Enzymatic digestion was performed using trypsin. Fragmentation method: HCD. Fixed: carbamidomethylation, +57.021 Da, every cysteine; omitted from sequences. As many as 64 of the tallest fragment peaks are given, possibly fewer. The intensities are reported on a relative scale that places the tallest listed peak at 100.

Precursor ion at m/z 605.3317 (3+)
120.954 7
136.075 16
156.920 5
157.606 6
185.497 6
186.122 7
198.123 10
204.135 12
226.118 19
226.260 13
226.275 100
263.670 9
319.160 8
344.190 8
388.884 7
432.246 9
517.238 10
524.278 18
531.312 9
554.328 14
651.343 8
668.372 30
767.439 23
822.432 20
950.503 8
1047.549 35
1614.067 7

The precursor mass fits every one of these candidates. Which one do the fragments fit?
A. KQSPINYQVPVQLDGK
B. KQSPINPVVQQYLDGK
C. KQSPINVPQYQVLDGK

Option C, KQSPINVPQYQVLDGK. Matched b and y ions per candidate: 6 for A, 7 for B and 12 for C.

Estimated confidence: confident, 99%
Peak assignments: y2 204.14 | y3 319.16 | y4 432.25 | y5 531.31 | y7 822.43 | y8 950.50 | y9 1047.55 | y9(2+) 524.28 | b3 344.19 | b5 554.33 | b6 668.37 | b7 767.44 | y2-H2O 186.12 | b6-NH3 651.34 | int(PQ-CO) 198.12 | int(PQ) 226.12 | int(PQYQ) 517.24 | imm(Y) 136.08